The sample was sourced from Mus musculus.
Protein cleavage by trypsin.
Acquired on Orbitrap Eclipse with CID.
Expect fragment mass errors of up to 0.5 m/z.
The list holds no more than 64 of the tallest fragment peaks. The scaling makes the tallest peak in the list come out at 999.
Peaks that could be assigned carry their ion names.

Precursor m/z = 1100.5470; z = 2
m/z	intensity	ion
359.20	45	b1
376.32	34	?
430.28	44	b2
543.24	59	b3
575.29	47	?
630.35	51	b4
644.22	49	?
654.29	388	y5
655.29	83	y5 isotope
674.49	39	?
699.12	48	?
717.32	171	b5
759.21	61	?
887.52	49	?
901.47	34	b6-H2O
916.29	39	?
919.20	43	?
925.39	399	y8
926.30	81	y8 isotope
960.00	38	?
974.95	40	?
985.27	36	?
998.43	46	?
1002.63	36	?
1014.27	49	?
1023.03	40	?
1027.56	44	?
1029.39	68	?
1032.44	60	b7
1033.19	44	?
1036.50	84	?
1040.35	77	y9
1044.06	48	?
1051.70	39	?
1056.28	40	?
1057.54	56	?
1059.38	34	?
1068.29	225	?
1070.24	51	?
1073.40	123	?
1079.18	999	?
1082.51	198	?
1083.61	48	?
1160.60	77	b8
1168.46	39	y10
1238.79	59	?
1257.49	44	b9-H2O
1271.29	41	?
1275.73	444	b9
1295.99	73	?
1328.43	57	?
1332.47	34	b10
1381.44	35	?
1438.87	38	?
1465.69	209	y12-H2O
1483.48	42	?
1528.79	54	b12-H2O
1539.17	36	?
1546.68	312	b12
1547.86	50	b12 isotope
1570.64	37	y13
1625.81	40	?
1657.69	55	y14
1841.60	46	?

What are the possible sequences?
[TMT6plex]-EALSSW[Oxidation]LQDGVDGFQFR
Confidence in the match: very likely, 90%

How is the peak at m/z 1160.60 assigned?
m/z 1160.60 is labelled b8, which refers to the first 8 residues (EALSSWLQ), charge 1+.

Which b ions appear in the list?
b1, b2, b3, b4, b5, b7, b8, b9, b10 and b12.

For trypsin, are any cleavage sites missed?
It has none.